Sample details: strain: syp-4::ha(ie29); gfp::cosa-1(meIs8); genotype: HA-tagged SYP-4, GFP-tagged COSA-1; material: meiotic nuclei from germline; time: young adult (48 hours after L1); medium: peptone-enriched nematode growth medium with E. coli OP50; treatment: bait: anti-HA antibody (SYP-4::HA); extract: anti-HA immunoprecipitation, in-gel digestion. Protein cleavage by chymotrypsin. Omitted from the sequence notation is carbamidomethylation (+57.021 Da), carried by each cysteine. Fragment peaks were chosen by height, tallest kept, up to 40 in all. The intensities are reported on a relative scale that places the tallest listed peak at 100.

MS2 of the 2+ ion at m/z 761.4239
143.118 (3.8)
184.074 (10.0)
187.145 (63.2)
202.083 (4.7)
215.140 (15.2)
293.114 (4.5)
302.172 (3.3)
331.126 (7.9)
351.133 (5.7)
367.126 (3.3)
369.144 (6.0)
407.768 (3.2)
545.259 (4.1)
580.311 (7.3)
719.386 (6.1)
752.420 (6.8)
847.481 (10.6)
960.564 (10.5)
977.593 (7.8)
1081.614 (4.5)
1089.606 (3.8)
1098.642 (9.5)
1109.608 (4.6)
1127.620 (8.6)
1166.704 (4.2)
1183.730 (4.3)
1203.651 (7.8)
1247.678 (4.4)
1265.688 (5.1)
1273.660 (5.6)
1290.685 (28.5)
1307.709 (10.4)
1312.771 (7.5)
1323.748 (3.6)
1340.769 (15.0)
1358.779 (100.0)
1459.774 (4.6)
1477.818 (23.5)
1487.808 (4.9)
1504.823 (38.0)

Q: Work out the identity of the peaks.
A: y4 580.311, y7 977.593, y10 1307.709, b2 215.140, b3 302.172, b5 545.259, b9 1098.642, b11 1340.769, y2-H2O 293.114, y5-NH3 719.386, y6-NH3 847.481, y7-NH3 960.564, y8-NH3 1089.606, y9-NH3 1203.651, y10-NH3 1290.685, b9-NH3 1081.614, b11-NH3 1323.748, a2 187.145, a11 1312.771, precursor-H2O++ 752.420, int. SN-H2O 184.074, int. SN 202.083, int. SNE 331.126

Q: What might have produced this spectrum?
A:
#1 TISNEIKRRIEY (prob. 0.99)

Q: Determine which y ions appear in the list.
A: y4, y7 and y10.